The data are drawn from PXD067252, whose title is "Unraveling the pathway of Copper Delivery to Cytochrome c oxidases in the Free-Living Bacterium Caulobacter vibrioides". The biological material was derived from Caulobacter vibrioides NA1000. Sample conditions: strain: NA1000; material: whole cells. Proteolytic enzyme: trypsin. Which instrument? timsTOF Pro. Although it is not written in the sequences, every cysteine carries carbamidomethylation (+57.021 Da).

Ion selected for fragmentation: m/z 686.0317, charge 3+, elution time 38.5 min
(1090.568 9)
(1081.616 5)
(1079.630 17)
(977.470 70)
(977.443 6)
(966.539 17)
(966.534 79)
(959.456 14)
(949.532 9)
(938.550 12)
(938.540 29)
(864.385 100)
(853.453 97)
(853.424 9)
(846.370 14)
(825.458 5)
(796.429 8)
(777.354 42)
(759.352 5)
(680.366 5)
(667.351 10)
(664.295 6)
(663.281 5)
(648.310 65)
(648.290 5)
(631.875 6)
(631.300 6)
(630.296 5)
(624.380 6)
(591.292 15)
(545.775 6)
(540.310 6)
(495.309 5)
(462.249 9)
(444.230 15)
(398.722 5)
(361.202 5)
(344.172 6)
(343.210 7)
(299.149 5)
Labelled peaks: 864.39 -> y(7), 853.45 -> b(9), 977.47 -> y(8), 648.31 -> y(5), 777.35 -> y(6), 938.54 -> a(10), 966.54 -> b(10), 1079.63 -> b(11), 591.29 -> y(4), 444.23 -> y(3)-H2O, 846.37 -> y(7)-H2O, 959.46 -> y(8)-H2O, 1090.57 -> y(9), 462.25 -> y(3), 796.43 -> b(8), 343.21 -> b(3), 624.38 -> b(6), 540.31 -> b(11)++, 344.17 -> y(2)-NH3, 545.78 -> y(9)++, 398.72 -> b(8)++, 759.35 -> y(6)-H2O, 680.37 -> precursor-NH3+++, 361.20 -> y(2), 630.30 -> y(5)-H2O, 825.46 -> a(9)
Candidates, best first:
  SVRPIAGDGLLLSEGETWR, confident
Mods: none | Precursor error: -0.8 ppm | Backbone bonds with an ion: 12 of 18 | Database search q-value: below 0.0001 | From protein: Cytochrome P450 family protein (CCNA_03092, A0A0H3CCC4)